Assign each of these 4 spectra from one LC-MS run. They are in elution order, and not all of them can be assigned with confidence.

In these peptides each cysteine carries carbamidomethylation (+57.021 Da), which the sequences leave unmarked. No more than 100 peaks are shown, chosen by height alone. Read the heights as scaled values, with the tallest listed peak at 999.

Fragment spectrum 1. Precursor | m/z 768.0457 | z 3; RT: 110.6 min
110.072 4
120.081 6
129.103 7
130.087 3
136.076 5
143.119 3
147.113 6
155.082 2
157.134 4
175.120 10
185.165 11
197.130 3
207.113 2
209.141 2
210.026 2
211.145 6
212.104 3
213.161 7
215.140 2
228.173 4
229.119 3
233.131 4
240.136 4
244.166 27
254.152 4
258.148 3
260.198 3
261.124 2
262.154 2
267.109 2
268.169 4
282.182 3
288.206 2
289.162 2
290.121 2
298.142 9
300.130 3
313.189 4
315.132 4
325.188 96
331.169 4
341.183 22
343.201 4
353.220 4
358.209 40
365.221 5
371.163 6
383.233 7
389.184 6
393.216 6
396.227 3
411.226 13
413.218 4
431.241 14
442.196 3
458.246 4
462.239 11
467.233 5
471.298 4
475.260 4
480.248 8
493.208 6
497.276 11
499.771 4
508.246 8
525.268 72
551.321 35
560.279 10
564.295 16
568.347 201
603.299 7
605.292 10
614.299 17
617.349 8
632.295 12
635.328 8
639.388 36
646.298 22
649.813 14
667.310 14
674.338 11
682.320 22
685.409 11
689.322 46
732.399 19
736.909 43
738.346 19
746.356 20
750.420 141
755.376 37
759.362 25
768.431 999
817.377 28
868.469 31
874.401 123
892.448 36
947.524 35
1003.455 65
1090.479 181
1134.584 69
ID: ALAEANNAIQTLSEGQEEAANR via the M+2 peak (0.90)
PTMs: none
Chemical formula: C93H154N30O38
Monoisotopic mass: 2299.1040 Da
Matched intensity: 24%
Peak assignments:
157.134 a2
175.120 y1
228.173 a3
289.162 y2
300.130 ANN internal
313.189 AIQ internal
315.132 EAN internal
325.188 IQT-H2O internal
343.201 IQT internal
413.218 NNAI internal
431.241 y4
560.279 y5
667.310 b7-NH3
689.322 y6
738.346 b8-NH3
755.376 b8
817.377 y7
868.469 b9
874.401 y8
1003.455 y9
1090.479 y10

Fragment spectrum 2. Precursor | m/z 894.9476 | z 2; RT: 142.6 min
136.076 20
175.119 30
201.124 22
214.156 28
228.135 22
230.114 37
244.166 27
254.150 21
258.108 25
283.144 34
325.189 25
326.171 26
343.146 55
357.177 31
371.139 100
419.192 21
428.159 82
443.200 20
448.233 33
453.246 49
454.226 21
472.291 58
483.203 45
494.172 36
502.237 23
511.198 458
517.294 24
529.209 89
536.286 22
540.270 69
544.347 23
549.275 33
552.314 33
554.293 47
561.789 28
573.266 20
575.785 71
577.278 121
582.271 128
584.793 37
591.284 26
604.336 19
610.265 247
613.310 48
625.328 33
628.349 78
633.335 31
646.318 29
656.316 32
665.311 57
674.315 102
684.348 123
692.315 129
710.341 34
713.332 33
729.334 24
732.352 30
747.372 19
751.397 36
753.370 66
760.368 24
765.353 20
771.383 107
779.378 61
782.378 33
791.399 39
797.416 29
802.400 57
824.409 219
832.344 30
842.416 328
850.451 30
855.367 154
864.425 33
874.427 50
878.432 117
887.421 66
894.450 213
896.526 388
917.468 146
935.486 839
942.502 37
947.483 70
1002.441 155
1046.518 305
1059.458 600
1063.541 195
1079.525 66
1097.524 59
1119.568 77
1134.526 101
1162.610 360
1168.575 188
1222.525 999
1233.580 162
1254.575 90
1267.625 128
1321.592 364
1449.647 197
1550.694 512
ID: LQSHFASAPGTAVQEVF (0.99)
PTMs: none
Chemical formula: C81H121N21O25
Monoisotopic mass: 1787.8842 Da
Matched intensity: 14%
Organism: Toxoplasma gondii
Peak assignments:
214.156 a2
448.233 b4-H2O
540.270 b11-H2O++
549.275 b11++
575.785 b12-H2O++
584.793 b12++
613.310 b5
625.328 b13-H2O++
684.348 b6
753.370 b7-H2O
771.383 b7
824.409 b8-H2O
842.416 b8
947.483 y9
1079.525 b11-H2O
1097.524 b11
1168.575 b12

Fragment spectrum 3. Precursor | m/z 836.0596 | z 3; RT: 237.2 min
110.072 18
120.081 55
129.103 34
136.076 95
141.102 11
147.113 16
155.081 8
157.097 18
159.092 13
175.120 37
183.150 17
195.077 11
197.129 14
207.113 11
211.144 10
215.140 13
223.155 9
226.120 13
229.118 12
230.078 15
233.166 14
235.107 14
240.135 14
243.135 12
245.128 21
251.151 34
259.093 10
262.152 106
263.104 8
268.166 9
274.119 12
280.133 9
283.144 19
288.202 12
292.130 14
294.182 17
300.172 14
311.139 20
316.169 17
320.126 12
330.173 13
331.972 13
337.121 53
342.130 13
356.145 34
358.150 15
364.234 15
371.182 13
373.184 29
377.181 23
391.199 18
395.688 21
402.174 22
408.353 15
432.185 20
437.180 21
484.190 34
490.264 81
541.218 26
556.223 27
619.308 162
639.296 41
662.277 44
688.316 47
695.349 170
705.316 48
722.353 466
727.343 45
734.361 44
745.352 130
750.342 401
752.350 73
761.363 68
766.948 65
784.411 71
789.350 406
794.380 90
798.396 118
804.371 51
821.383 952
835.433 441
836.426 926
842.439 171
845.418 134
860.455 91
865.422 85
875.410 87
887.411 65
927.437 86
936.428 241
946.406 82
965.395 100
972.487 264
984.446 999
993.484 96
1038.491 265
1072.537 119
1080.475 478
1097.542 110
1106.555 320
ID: FSNTPTLVN(deam)GFDNLYAMEIDSR via the M+1 peak (0.80) or FSNTPTLVNGFDN(deam)LYAMEIDSR via the M+1 peak (0.10)
Organism: Toxoplasma gondii
Peak assignments (best match):
120.081 imm. F
136.076 imm. Y
175.120 y1
207.113 a2
235.107 b2
245.128 y2-NH3
262.152 y2
320.126 N(deam)GF internal
377.181 y3
391.199 NLY internal
432.185 b4-H2O
490.264 y4
619.308 y5
750.342 y6
804.371 y7-NH3
821.383 y7
842.439 b8-H2O
860.455 b8
984.446 y8
1097.542 y9

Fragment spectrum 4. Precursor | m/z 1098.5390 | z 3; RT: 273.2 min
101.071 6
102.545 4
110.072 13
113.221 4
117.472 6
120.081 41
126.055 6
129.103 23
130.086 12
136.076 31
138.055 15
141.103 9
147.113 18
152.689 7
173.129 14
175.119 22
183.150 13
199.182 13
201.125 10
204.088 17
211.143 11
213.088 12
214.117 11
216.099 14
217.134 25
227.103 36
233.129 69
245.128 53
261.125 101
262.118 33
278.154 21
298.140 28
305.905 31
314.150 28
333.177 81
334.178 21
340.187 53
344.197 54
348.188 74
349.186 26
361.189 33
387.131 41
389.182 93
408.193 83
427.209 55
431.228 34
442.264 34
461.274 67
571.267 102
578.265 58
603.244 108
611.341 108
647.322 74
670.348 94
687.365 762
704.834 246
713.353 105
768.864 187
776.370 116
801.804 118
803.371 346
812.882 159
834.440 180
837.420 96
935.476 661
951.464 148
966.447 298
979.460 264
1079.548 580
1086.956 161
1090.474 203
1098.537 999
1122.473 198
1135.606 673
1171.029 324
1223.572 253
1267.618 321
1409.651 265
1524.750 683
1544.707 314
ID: FNVLHW(diox)HIVDDQSFPYQSITFPELSNK (0.85)
PTMs: dioxidation on W6
Chemical formula: C153H217N37O45
Monoisotopic mass: 3292.5829 Da
Matched intensity: 57%
Organism: Homo sapiens
Peak assignments:
101.071 imm. Q
110.072 imm. H
120.081 imm. F
129.103 y1-H2O
130.086 y1-NH3
136.076 imm. Y
147.113 y1
173.129 SI-CO internal
201.125 SI internal
214.117 NV internal
216.099 QS internal
217.134 FP-CO internal
227.103 PE internal
233.129 PY-CO internal
245.128 FP internal
261.125 PY internal
262.118 b2
340.187 PEL internal
348.188 y3
361.189 b3
389.182 PYQ internal
408.193 FPY internal
461.274 y4
611.341 b5
647.322 b10++
670.348 y6-NH3
687.365 y6
704.834 b11++
768.864 b12++
803.371 b13-H2O++
834.440 y7
935.476 y8
966.447 b7
1079.548 b8
1098.537 parent+++
1135.606 y10

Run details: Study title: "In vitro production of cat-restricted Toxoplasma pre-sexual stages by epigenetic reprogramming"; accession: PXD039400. The study covers Homo sapiens and Toxoplasma gondii RH. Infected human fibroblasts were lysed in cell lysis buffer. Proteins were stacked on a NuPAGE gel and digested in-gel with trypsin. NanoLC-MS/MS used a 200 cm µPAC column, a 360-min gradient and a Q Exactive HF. Sample details: strain: RH AP2XII-1 mAID / AP2XI-2 mAID; material: infected human foreskin fibroblast cells; genotype: AP2XII-1 and AP2XI-2 conditional double knockdown (auxin-inducible degron); treatment: indole-3-acetic acid (AP2 depletion); time: 48 h; medium: DMEM with 10% fetal bovine serum. Cleavage enzyme: trypsin. The measurements were made on Q Exactive HF.